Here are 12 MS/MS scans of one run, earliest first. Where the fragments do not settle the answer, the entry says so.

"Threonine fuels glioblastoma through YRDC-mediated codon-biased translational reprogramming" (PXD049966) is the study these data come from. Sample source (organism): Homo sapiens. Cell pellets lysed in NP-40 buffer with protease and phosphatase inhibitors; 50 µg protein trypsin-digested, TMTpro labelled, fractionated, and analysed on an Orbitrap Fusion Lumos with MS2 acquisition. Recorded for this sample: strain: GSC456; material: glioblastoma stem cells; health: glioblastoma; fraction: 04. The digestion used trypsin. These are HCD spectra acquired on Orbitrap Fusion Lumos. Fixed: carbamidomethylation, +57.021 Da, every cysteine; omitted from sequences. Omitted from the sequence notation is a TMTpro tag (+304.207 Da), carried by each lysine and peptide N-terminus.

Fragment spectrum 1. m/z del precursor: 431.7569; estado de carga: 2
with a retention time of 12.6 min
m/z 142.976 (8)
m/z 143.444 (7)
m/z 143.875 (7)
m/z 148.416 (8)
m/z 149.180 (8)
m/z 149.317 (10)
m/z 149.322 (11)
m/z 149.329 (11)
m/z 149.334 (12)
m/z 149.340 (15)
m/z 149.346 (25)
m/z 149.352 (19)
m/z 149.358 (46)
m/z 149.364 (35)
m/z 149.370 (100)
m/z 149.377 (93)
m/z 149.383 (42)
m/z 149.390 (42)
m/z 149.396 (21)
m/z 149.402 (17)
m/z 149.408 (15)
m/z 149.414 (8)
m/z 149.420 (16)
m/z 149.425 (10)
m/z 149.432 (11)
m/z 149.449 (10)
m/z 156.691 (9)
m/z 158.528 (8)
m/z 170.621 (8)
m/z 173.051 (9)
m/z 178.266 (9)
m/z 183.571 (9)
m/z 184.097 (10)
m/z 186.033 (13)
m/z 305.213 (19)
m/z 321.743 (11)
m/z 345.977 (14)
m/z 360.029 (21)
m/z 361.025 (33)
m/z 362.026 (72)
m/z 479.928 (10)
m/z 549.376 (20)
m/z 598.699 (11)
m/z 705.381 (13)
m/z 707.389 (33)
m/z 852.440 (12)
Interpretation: unassigned

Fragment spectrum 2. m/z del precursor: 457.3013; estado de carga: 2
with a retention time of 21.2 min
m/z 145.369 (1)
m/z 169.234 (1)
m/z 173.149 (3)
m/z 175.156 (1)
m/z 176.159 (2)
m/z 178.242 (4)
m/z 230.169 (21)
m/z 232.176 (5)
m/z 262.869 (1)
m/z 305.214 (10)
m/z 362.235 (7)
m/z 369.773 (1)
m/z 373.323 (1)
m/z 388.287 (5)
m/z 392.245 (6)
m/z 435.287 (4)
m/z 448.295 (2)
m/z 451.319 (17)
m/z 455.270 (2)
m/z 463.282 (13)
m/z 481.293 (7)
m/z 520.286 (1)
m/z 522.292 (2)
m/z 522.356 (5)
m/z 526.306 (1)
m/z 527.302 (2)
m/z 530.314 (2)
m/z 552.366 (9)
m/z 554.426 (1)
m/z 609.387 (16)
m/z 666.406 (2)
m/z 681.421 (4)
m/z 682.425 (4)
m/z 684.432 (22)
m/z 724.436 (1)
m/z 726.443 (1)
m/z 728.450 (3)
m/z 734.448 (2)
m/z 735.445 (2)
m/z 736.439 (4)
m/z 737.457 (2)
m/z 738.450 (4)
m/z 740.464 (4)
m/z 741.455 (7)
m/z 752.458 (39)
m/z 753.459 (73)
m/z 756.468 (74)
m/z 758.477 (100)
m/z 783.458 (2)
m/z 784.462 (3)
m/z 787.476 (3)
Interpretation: no reliable match

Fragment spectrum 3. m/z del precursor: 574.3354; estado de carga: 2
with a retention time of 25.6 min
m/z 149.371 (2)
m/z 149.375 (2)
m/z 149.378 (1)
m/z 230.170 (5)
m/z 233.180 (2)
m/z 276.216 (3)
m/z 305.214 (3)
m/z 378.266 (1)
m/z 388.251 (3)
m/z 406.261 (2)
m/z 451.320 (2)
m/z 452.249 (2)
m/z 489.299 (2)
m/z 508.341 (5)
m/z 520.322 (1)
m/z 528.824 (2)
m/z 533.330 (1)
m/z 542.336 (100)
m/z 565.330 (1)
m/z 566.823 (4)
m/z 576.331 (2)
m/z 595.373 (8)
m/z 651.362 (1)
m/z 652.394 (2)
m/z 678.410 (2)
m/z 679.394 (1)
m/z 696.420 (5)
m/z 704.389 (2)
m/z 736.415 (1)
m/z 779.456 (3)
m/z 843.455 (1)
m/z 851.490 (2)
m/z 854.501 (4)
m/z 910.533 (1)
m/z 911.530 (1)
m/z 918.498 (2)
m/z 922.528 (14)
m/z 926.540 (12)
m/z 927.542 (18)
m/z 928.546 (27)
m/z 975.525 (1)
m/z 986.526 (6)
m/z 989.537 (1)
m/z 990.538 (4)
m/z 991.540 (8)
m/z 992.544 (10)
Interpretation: no reliable match

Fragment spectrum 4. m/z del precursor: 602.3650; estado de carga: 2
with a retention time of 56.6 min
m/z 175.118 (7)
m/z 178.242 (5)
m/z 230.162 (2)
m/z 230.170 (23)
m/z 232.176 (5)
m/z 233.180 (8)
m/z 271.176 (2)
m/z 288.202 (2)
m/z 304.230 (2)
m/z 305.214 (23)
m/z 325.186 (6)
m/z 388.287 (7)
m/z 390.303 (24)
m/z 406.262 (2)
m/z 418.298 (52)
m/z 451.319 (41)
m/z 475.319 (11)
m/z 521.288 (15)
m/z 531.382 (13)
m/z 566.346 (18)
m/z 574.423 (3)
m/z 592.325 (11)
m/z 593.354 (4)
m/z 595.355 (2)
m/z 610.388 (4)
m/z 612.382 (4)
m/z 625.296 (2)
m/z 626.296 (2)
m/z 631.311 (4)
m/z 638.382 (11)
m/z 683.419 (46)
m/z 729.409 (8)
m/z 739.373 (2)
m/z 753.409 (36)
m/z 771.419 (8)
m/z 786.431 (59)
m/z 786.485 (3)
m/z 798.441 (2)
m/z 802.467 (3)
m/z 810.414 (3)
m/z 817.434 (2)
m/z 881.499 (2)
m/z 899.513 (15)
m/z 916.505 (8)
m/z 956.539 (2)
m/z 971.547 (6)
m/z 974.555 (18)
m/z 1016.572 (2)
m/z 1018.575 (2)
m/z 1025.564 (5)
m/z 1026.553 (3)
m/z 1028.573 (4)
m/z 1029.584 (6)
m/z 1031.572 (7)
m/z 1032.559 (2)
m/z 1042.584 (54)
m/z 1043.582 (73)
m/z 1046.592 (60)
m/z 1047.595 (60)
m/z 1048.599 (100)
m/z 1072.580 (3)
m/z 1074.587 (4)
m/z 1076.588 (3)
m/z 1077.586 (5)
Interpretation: not identified

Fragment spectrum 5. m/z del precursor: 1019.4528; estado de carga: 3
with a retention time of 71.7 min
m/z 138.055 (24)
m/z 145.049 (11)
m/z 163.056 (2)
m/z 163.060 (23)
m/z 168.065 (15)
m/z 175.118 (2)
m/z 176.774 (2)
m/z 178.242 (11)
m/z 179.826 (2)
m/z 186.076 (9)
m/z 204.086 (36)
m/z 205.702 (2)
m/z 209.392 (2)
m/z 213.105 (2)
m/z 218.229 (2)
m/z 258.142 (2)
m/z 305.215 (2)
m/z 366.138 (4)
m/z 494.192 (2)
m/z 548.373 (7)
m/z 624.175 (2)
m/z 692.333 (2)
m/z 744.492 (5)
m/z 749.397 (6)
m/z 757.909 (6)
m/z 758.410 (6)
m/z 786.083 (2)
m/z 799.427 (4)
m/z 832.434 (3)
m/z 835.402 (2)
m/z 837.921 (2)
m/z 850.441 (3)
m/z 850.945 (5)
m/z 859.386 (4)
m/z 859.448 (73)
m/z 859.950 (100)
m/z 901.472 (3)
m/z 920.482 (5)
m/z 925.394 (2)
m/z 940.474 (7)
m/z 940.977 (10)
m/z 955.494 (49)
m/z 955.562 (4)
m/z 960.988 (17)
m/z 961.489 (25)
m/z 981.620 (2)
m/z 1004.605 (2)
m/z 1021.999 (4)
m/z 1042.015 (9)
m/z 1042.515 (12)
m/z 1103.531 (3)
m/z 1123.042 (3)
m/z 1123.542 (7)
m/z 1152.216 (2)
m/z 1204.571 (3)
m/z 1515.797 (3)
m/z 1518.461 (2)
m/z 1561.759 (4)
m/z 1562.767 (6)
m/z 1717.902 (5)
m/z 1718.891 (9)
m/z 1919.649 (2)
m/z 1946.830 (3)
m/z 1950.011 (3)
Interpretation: no confident match

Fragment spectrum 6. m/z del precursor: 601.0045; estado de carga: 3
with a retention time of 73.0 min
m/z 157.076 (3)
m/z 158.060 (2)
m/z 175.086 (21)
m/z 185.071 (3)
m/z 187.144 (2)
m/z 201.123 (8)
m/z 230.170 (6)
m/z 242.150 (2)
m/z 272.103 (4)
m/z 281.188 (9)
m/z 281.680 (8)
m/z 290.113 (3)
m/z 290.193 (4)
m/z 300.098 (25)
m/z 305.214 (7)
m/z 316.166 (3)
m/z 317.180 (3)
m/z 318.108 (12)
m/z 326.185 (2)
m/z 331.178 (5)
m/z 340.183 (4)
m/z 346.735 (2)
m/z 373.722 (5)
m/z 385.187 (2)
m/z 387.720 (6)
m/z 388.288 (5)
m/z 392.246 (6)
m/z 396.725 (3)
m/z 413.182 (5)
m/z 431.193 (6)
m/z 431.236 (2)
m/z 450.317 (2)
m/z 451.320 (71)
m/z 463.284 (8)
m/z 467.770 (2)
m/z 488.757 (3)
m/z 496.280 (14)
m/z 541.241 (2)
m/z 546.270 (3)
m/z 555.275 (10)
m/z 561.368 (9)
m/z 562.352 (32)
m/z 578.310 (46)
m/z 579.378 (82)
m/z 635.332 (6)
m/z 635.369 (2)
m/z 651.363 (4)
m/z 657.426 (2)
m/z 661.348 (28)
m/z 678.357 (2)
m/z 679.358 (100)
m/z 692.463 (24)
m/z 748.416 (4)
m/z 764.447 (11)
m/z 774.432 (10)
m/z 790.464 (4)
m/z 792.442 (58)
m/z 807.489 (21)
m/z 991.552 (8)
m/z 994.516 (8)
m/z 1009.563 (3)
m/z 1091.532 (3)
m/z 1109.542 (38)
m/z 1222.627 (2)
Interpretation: not identified

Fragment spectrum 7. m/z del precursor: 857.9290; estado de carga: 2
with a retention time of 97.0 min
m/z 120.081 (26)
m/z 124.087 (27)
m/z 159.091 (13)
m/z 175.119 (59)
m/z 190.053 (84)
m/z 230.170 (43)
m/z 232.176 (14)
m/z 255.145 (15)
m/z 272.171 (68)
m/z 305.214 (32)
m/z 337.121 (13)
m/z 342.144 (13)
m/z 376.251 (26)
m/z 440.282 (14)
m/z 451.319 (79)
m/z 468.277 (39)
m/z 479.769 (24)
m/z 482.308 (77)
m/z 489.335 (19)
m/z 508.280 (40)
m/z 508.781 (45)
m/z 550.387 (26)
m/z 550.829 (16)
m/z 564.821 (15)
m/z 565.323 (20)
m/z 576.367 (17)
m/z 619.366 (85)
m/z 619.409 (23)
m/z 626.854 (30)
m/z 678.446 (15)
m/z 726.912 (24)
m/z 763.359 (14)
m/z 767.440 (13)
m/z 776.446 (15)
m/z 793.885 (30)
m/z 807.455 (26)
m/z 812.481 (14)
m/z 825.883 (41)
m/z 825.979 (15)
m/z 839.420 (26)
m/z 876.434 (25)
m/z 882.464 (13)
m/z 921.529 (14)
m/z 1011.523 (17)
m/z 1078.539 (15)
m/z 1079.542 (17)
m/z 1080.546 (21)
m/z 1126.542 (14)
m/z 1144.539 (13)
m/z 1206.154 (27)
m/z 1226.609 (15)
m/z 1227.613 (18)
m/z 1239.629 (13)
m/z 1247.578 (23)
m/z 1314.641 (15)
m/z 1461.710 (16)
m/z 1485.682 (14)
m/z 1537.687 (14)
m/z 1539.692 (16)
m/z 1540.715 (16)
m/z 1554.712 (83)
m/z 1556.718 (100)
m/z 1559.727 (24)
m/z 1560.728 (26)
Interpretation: no confident match

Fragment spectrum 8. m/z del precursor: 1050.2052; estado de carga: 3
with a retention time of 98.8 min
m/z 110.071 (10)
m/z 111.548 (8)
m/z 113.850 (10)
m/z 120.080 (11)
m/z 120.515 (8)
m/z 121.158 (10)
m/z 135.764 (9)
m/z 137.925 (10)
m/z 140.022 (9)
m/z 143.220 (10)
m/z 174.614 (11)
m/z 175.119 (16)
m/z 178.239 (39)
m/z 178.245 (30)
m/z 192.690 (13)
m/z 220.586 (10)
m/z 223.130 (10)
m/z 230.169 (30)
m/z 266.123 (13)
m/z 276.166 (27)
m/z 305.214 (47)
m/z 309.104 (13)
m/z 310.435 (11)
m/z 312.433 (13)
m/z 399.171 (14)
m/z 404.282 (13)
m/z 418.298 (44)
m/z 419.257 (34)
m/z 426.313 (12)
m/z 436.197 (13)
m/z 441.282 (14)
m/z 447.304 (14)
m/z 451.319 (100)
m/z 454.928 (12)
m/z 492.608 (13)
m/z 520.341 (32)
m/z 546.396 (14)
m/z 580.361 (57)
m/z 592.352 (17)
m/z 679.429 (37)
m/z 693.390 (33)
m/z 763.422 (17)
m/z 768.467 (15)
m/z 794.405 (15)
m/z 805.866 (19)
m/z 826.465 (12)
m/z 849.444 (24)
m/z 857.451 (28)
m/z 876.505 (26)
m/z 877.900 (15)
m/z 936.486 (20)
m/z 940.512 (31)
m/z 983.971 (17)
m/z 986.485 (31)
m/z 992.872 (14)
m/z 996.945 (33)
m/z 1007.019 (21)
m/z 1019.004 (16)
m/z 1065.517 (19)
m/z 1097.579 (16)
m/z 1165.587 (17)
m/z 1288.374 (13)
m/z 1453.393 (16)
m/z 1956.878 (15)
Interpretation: no peptide assigned

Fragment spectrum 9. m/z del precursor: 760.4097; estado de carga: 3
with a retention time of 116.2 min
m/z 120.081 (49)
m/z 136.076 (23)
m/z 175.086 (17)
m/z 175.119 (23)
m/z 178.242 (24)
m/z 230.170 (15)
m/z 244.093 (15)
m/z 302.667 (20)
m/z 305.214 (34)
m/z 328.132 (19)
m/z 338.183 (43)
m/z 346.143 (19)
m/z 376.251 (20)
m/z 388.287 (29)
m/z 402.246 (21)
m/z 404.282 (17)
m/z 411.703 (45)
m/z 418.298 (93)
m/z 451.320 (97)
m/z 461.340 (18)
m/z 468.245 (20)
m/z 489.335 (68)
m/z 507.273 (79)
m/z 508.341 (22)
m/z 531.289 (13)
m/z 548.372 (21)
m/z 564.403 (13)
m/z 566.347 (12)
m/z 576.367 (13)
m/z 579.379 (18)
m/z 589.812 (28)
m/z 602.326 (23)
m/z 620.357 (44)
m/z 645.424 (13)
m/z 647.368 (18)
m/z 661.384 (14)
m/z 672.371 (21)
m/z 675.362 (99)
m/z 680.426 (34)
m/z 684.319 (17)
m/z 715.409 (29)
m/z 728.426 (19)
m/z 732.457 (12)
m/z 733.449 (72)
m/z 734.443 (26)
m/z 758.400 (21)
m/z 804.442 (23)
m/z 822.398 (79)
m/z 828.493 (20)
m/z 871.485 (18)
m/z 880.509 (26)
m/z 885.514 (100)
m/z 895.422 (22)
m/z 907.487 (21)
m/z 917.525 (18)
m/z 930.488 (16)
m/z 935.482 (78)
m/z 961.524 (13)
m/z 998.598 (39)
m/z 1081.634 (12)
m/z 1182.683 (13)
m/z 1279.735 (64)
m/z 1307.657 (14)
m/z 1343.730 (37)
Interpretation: unidentified

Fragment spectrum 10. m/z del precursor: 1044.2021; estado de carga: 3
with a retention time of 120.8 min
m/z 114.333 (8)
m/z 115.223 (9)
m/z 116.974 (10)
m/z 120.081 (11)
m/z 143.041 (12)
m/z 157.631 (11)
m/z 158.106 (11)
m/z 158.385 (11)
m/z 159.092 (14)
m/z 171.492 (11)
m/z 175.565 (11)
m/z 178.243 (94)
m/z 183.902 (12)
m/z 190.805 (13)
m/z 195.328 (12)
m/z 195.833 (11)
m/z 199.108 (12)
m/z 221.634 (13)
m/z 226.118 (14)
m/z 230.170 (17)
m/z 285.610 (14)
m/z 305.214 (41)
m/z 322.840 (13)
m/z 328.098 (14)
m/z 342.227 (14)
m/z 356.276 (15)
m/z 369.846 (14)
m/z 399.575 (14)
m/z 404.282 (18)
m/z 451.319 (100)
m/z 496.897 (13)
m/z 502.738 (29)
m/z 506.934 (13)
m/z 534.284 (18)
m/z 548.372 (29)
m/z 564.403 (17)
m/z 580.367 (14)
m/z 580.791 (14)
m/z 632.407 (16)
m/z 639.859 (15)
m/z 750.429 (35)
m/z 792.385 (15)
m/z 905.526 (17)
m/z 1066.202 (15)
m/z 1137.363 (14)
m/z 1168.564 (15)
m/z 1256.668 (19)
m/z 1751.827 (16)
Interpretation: unidentified

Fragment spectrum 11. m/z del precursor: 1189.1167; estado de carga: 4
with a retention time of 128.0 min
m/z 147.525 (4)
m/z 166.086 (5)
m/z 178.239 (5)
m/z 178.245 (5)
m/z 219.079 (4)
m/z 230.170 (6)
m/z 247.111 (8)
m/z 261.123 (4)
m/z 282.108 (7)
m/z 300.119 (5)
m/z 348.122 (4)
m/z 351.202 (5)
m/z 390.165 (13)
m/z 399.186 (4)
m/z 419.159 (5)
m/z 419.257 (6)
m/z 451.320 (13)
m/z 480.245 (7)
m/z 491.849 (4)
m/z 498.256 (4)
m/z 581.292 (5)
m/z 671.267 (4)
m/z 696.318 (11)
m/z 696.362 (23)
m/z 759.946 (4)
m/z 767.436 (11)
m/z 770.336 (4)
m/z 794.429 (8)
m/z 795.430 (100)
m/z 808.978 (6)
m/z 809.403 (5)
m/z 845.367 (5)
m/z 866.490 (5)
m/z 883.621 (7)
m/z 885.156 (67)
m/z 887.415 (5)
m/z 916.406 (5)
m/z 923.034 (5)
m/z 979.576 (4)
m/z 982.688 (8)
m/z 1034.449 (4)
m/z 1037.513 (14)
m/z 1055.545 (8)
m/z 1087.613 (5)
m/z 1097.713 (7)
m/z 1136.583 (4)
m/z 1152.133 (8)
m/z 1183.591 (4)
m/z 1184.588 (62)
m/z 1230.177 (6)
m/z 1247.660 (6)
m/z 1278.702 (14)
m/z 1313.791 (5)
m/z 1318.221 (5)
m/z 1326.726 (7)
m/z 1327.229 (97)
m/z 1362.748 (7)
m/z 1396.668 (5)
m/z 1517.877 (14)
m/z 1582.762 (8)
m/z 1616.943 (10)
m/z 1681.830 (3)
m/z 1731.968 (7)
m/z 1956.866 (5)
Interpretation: unassigned

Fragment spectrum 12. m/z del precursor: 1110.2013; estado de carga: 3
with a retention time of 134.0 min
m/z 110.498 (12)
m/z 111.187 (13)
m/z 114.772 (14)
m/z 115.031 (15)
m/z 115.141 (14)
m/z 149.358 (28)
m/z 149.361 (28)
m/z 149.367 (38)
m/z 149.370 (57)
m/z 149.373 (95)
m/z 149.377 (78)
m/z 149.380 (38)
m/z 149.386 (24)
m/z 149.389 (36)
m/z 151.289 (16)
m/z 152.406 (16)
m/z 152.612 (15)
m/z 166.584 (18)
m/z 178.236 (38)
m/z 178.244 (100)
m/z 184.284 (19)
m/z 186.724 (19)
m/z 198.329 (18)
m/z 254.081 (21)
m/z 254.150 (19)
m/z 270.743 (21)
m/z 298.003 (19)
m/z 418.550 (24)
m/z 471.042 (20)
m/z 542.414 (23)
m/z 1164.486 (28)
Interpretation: no confident match